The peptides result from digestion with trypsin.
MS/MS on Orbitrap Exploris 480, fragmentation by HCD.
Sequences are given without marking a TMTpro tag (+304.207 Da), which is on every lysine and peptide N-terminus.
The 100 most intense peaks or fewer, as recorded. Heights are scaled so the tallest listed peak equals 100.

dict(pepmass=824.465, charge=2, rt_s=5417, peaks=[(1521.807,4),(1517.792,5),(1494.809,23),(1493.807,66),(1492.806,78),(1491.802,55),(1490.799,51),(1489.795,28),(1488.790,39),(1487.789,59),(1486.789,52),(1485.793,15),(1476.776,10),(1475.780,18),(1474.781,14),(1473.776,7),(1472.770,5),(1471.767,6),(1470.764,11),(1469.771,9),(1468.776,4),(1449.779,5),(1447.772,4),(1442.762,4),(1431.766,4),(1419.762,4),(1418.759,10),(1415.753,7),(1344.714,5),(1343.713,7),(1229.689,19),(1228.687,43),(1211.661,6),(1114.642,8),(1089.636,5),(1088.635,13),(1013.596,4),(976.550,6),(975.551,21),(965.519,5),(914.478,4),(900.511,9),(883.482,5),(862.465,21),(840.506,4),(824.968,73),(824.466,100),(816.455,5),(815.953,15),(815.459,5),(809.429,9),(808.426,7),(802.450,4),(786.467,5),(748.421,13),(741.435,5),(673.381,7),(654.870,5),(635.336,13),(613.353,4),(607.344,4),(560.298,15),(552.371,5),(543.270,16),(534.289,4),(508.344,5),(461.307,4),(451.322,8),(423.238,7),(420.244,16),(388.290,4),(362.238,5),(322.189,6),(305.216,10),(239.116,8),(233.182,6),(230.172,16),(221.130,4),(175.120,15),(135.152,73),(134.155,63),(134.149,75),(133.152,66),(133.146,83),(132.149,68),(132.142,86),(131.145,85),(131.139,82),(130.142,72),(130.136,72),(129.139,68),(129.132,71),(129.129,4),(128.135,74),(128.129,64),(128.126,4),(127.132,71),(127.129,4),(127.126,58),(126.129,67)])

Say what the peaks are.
{"824.466": "prec 2+", "132.142": "tag reporter", "131.145": "tag reporter", "133.146": "tag reporter", "131.139": "tag reporter", "134.149": "tag reporter", "128.135": "tag reporter", "824.968": "prec 2+ M+1", "135.152": "tag reporter", "130.136": "tag reporter", "130.142": "tag reporter", "129.132": "tag reporter", "127.132": "tag reporter", "129.139": "tag reporter", "132.149": "tag reporter", "126.129": "tag reporter", "133.152": "tag reporter", "128.129": "tag reporter", "134.155": "tag reporter", "127.126": "tag reporter", "1228.687": "y10", "862.465": "b5", "975.551": "b6", "1229.689": "y10 M+1", "420.244": "b1", "543.270": "y4-NH3", "815.953": "prec-NH3 2+", "560.298": "y4", "175.120": "y1", "1088.635": "b7", "748.421": "b4", "635.336": "b3", "305.216": "intact tag", "900.511": "y7", "1114.642": "y9", "423.238": "y3", "673.381": "y5", "1211.661": "y10-NH3", "976.550": "b6 M+1", "322.189": "y2", "786.467": "y6", "1089.636": "b7 M+1", "816.455": "prec-NH3 2+ M+1", "883.482": "y7-NH3", "815.459": "prec-H2O 2+", "654.870": "b9-H2O 2+", "1013.596": "y8", "127.129": "tag reporter", "607.344": "a3", "613.353": "b8 2+", "128.126": "tag reporter", "534.289": "b2", "129.129": "tag reporter"}

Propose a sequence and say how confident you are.
DNTINLIHTFR
Posterior probability: 99%

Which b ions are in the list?
b1, b2, b3, b4, b5, b6, b7 and b8.

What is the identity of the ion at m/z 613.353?
Assignment for m/z 613.353: b8 2+, i.e. the first 8 residues (DNTINLIH), charge 2+.